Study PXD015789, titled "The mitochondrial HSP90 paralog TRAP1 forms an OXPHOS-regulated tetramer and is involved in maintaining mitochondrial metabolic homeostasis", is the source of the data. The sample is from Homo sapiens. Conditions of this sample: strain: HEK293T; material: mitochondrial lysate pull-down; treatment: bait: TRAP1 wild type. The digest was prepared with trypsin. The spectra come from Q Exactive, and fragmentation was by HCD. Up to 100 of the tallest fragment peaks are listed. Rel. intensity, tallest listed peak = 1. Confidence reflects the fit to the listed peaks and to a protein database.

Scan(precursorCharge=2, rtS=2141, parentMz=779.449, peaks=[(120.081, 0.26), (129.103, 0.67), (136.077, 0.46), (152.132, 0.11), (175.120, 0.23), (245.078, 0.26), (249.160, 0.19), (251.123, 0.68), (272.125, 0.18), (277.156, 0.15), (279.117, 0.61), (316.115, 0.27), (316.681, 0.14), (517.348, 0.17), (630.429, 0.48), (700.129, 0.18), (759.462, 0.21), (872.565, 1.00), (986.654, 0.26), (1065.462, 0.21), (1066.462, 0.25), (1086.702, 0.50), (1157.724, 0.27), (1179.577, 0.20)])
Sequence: unknown
Measured neutral mass: 1556.883 Da